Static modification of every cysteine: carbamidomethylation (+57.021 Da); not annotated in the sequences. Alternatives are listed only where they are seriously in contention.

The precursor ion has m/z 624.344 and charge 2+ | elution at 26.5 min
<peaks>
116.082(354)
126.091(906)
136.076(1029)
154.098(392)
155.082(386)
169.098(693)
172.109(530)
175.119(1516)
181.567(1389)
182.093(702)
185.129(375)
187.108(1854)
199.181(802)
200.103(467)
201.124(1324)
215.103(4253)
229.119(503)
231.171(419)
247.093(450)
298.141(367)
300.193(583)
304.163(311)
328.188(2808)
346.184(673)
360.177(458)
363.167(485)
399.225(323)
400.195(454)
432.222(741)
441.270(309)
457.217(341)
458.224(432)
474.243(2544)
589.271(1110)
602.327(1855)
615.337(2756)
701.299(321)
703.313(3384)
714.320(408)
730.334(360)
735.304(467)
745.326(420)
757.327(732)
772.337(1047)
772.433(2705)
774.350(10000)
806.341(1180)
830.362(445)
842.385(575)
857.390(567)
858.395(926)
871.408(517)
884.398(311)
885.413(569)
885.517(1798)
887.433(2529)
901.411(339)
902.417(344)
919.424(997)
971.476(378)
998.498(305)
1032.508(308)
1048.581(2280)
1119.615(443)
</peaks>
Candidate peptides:
* QAYLK(ac)K(ac)QER: 90%
Intensity explained: 27% | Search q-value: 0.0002 | Source protein: Transcription initiation factor IIF subunit beta (TFG2, P41896) | Organism: Saccharomyces cerevisiae | Order not shown by the fragments: none
Ion assignments:
K(ac)-NH3 immonium 126.091
Y immonium 136.076
a2+ 172.109
y1+ 175.119
b2-H2O+ 182.093
b2+ 200.103
y2+ 304.163
b3+ 363.167
y3+ 432.222
y4+ 602.327
precursor-H2O++ 615.337
y5+ 772.433
y6+ 885.517
y7+ 1048.581
y8+ 1119.615

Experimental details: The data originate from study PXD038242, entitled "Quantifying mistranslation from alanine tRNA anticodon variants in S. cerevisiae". Origin (species): Saccharomyces cerevisiae. Bead-beating lysis, reduction/alkylation, LysC digestion (or Sulfo-NHS acetylation plus trypsin for Lys variants), C18 stage-tip desalting; C18 nanoLC 95-min gradient, Orbitrap Eclipse data-dependent HCD MS/MS. Digest: trypsin. Run on Orbitrap Eclipse, fragmented with HCD.